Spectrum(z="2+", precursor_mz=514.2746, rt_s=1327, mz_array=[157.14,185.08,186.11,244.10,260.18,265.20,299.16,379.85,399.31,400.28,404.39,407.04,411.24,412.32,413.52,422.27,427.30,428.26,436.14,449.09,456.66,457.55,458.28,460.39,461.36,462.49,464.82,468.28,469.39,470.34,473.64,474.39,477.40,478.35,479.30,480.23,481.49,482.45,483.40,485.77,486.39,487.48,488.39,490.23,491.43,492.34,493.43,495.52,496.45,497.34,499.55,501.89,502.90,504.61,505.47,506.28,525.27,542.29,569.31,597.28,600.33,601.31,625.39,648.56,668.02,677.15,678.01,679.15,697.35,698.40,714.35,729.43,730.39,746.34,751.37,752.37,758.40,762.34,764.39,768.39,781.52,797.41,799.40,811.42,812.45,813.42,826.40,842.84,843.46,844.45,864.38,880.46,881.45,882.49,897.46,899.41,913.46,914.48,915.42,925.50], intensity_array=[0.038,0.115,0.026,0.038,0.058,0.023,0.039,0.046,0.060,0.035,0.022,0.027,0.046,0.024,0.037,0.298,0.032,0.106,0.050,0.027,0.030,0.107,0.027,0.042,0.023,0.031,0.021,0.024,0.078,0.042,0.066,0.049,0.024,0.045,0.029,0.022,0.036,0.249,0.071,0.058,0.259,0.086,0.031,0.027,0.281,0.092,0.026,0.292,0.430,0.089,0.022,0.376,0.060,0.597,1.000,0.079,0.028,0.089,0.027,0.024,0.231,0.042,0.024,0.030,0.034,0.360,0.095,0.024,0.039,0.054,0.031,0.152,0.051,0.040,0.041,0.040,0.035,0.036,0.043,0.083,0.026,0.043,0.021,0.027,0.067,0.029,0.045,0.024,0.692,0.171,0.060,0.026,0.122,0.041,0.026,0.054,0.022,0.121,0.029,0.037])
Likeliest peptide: LANENPEIK (confidence 0.99)
Modified residues: none
Calculated monoisotopic mass: 1026.5346 Da
Share of listed intensity explained: 43%
Backbone bonds with an ion: 7 of 8
Protein: ABC-type transport system,nitrate/sulfonate/taurine extracellular solute-binding protein (CD630_09990, Q18AJ9)
Location: 55-63
Measured neutral mass: 1026.535 Da
Residues the ladder does not order: P6-E7
Interpreted peaks: 505.47 prec-18^2+, 843.46 y7, 422.27 y7^2+, 486.39 y4, 600.33 y5, 844.45 y7 isotope, 729.43 y6, 881.45 b8, 914.48 y8, 185.08 b2, 428.26 b4, 542.29 b5, 487.48 y4 isotope, 768.39 b7, 260.18 y2, 730.39 y6 isotope, 411.24 b4-17, 826.40 y7-17, 601.31 y5 isotope, 751.37 b7-17, 882.49 b8 isotope, 299.16 b3, 157.14 a2, 915.42 y8 isotope, 525.27 b5-17, 897.46 y8-17, 468.28 y4-18

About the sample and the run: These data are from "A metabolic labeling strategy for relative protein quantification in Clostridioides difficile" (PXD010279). Origin (species): Clostridioides difficile 630. The study establishes 15N metabolic labeling for relative protein quantification in Clostridioides difficile 630Δerm. Cytosolic proteomes of cells grown in complex medium (BHI) and two minimal media (CDMM, CDCM), harvested in late exponential and early stationary phase in biological triplicates, were spiked with a 15N-labelled heavy standard and compared with label-free quantification (NSAF, LFQ). Sample conditions: strain: 630Δerm; material: cells; extract: cytosolic protein fraction; medium: brain heart infusion (BHI) complex medium; time: late exponential phase; internal standard: 15N-labelled cells grown on 15N-CDCM. Proteins were subjected to digestion with trypsin. Fragmentation was carried out by CID, with LTQ Orbitrap Velos as the instrument. The fragment scans are low resolution (about ±0.5 m/z).